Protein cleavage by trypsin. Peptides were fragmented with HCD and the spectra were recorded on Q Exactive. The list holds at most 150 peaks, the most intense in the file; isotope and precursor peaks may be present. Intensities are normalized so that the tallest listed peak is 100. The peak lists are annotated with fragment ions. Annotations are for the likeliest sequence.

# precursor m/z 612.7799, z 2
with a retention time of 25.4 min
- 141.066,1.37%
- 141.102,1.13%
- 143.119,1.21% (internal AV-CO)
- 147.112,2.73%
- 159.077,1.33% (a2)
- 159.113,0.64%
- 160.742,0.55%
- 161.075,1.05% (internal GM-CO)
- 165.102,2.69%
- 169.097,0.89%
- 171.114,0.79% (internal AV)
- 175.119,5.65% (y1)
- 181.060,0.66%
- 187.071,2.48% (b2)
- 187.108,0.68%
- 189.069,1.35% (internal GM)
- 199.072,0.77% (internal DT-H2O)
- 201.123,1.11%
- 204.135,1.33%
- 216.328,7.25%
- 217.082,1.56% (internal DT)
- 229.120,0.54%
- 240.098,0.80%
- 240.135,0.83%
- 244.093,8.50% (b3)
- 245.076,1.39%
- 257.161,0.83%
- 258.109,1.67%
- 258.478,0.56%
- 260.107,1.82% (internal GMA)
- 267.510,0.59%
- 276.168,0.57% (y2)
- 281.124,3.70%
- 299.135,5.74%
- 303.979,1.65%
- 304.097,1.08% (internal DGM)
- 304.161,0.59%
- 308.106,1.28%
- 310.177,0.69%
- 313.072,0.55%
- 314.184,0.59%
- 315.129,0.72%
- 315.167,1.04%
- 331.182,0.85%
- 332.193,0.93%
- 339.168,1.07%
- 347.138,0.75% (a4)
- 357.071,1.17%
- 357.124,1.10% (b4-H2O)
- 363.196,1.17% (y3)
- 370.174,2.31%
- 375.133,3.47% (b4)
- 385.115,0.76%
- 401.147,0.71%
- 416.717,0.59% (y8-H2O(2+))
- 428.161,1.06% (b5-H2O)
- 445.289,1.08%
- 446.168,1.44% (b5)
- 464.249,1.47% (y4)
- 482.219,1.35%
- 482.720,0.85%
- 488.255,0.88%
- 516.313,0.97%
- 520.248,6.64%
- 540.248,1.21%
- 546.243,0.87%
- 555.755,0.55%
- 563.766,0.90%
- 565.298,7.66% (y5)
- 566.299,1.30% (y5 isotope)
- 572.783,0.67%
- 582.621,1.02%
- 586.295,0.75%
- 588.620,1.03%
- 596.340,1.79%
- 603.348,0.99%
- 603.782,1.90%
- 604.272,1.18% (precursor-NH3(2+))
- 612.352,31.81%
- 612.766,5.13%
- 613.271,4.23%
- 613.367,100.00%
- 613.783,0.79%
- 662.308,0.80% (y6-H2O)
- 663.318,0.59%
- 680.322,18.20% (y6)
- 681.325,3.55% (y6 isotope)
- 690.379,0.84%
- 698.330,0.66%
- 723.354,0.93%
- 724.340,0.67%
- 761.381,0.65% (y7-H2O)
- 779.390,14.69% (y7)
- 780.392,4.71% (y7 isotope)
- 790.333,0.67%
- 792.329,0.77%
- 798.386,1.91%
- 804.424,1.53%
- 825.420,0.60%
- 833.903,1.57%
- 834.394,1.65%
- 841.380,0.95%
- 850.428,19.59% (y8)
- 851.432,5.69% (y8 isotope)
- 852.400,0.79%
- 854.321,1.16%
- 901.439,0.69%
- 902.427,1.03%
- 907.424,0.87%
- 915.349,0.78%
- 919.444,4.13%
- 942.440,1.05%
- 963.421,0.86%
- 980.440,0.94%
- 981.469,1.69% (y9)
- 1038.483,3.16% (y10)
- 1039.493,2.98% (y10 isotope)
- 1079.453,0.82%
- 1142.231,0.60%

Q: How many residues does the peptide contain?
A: 12 amino acid residues.

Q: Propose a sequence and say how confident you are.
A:
  ADGMAVDTTSTR | 99%